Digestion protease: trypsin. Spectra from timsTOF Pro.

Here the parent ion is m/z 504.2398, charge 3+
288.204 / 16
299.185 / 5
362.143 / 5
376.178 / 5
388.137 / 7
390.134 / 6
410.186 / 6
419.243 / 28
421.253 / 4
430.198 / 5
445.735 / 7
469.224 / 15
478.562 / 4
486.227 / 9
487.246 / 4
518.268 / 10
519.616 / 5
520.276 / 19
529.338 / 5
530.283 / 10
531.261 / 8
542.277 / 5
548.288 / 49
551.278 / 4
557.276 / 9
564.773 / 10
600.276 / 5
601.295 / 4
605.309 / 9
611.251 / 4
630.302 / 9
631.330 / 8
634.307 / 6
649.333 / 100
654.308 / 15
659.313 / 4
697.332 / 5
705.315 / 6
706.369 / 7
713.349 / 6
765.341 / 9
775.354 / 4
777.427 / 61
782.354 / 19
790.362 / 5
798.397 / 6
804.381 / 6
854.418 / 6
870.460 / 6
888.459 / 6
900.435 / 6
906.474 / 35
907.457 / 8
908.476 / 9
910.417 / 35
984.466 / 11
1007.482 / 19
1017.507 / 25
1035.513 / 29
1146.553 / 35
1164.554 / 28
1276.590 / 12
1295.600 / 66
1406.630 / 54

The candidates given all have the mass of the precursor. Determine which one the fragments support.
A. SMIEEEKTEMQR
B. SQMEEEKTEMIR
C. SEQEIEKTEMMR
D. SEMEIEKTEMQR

B fits best.

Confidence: secure, 99%
Peak labels: 288.204 = y2, 388.137 = internal EEE, 390.134 = internal MEE, 419.243 = y3, 518.268 = y8^2, 530.283 = y4-18, 531.261 = y4-17, 548.288 = y4, 631.330 = y5-18, 649.333 = y5, 777.427 = y6, 888.459 = y7-18, 906.474 = y7, 1017.507 = y8-18, 1035.513 = y8, 1146.553 = y9-18, 1164.554 = y9, 1295.600 = y10, 1406.630 = y11-17